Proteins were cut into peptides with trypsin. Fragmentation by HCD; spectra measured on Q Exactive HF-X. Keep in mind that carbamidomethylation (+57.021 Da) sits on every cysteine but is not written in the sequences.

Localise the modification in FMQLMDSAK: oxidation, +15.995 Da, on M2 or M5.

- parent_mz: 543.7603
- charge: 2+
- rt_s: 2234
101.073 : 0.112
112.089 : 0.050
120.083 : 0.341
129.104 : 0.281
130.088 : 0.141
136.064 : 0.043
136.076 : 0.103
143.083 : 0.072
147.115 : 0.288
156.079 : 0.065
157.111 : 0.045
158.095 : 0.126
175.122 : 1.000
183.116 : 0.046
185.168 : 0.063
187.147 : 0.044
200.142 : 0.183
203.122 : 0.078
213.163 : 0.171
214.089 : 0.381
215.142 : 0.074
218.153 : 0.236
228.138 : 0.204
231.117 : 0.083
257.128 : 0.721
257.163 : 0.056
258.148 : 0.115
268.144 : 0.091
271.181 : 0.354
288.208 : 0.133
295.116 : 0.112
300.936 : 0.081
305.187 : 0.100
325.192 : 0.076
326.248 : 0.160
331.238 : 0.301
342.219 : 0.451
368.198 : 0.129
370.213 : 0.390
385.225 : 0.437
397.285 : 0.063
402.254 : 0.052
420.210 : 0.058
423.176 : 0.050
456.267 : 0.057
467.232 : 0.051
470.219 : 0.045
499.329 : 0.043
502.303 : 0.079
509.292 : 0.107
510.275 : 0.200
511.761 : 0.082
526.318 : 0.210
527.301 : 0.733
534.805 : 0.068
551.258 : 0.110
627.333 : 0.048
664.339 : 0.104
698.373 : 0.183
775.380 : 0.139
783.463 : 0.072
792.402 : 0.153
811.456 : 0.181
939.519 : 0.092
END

The site is M2, that is, FM[Oxidation]QLMDSAK. M2, not M5, is consistent with b2 at 295.116, y5 at 551.258 and y7 at 792.402.

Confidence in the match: 0.99
Fragment annotation: {"Q immonium": 101.07, "F immonium": 120.08, "y1-H2O": 129.10, "y1-NH3": 130.09, "y1": 147.12, "y2-H2O": 200.14, "y2": 218.15, "b2-CH4SO": 231.12, "b2": 295.12, "y3": 305.19, "y4": 420.21, "b3": 423.18, "y8++": 470.22, "prec-CH4SO++": 511.76, "y5": 551.26, "y6": 664.34, "y7-NH3": 775.38, "y7": 792.40}